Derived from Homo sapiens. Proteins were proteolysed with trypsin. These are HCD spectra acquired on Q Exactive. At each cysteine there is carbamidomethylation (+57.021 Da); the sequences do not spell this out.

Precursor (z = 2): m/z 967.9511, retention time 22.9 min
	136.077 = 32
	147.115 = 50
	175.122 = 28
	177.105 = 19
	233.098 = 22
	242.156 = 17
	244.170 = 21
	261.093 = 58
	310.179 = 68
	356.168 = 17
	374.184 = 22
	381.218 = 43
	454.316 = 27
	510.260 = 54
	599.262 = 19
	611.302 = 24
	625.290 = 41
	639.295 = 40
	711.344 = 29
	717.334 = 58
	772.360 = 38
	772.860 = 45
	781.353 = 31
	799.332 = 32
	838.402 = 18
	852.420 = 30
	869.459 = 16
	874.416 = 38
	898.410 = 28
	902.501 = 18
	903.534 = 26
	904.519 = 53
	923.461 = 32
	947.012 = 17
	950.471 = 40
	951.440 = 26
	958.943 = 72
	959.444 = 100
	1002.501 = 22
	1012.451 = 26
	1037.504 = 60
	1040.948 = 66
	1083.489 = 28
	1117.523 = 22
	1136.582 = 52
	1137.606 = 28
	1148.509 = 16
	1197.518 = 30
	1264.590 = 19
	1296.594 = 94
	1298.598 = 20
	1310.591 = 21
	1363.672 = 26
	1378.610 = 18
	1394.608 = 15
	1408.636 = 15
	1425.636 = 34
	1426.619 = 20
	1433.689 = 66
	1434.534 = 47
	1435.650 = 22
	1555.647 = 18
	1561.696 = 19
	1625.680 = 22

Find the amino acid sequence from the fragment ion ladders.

The precursor m/z of 967.9511 at charge 2+ translates to a neutral mass of 1933.888 Da.

y series, reading in from the C-terminus, initial value water plus a proton (19.018):
y1 147.115: +128.097 = K
y2 310.179: +163.064 = Y
y3 381.218: +71.039 = A
y4 510.260: +129.042 = E
y5 625.290: +115.030 = D
y7 852.420: +227.130 = perhaps A + R, or L/I + N, or Q + V (order unknown)
y8 923.461: +71.041 = A
y9 1037.504: +114.043 = N
y10 1136.582: +99.078 = V
y11 1296.594: +160.012 = C(+57.02)
y13 1561.696: +265.102 = perhaps H + Q (order unknown)
Subtract the last y ion from the whole peptide (MH+): 373.20 = an unassigned stretch

Start at 1.007 (a proton) and follow the b series from the N-terminus:
b2 261.093: +260.086 = perhaps E + M (order unknown)
b3 374.184: +113.091 = L/I
b5 639.295: +265.111 = perhaps H + Q (order unknown)
b6 799.332: +160.037 = C(+57.02)
b7 898.410: +99.078 = V
b8 1012.451: +114.041 = N
b9 1083.489: +71.038 = A
b10 1197.518: +114.029 = N
b11 1310.591: +113.073 = L/I
b12 1425.636: +115.045 = D

That gives [260.086]L[265.111]CVNANLDEAYK; these steps do not settle the rest. Read L as L or I.

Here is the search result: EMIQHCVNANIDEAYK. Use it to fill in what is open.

- EM: calculated 260.083, observed 260.086
- QH: calculated 265.117, observed 265.111
Total: 1933.866 Da calculated, 1933.888 Da from the precursor.

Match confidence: confident, 99%
Fragment ions:
imm Y: 136.077
y(1): 147.115
a(2): 233.098
b(2): 261.093
y(2): 310.179
b(3)-18: 356.168
b(3): 374.184
y(3): 381.218
y(4): 510.260
b(10)^2+: 599.262
a(5): 611.302
y(5): 625.290
b(5): 639.295
y(12)^2+: 717.334
y(13)-18^2+: 772.360
y(13)-17^2+: 772.860
y(13)^2+: 781.353
b(6): 799.332
y(7): 852.420
b(7): 898.410
y(8): 923.461
prec-18^2+: 958.943
prec-17^2+: 959.444
b(8): 1012.451
y(9): 1037.504
b(9): 1083.489
y(10): 1136.582
b(10): 1197.518
y(11): 1296.594
b(11): 1310.591
b(12)-17: 1408.636
b(12): 1425.636
y(12): 1433.689
y(13): 1561.696
b(14): 1625.680